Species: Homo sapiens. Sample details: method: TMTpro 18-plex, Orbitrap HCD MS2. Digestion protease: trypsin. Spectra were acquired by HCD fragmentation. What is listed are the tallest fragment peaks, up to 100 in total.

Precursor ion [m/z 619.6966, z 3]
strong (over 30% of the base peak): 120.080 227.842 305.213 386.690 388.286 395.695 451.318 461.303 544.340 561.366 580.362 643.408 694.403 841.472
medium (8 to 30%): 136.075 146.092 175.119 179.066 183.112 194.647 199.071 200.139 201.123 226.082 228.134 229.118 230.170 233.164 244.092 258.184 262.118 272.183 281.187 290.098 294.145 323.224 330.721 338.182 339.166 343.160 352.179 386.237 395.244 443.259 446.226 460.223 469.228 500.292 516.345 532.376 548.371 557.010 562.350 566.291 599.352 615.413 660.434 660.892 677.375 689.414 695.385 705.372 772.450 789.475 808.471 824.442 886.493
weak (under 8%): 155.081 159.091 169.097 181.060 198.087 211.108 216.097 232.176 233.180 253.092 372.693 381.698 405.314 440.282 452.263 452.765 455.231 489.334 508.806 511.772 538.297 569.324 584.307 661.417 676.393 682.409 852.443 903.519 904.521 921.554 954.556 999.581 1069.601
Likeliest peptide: QK[TMTpro]VENLFNEK[TMTpro] (99%)
PTMs: a TMTpro tag on K2 and a TMTpro tag on K10 | Formula: C71[13C]14H139N17[15N]4O24 | Calculated mass: 1856.0653 Da | Precursor error: +1.4 ppm | Cleavages seen: 8 of 9 | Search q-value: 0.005 | Protein match: General transcription factor II-I (GTF2I, P78347) | Taxon: Homo sapiens | Observed mass: 1856.068 Da | Residues the ladder does not order: Q1-K2
Annotation:
m/z 451.32: y1
m/z 305.21: tag ion
m/z 694.40: y3
m/z 120.08: Imm-F
m/z 561.37: b2
m/z 841.47: y4
m/z 580.36: y2
m/z 544.34: b2-17
m/z 643.41: b3-17
m/z 244.09: internal EN
m/z 226.08: internal EN-18
m/z 886.49: b5-17
m/z 229.12: internal VE
m/z 330.72: b3^2
m/z 386.24: b4-18^2
m/z 200.14: internal NL-28
m/z 500.29: b6-17^2
m/z 281.19: b2^2
m/z 677.38: y3-17
m/z 562.35: y2-18
m/z 660.43: b3
m/z 343.16: internal VEN
m/z 772.45: b4-17
m/z 789.48: b4
m/z 532.38: internal K[TMTpro]V
m/z 824.44: y4-17
m/z 272.18: b2-18^2
m/z 201.12: internal VE-28
m/z 228.13: internal NL
m/z 395.24: b4^2
m/z 443.26: b5-18^2
m/z 262.12: internal FN
m/z 661.42: internal K[TMTpro]VE
m/z 954.56: y5
m/z 452.77: b5^2 isotope
m/z 452.26: b5^2
m/z 676.39: y3-18
m/z 903.52: b5
m/z 999.58: b6-17
m/z 508.81: b6^2
m/z 216.10: internal EN-28
m/z 211.11: internal VE-18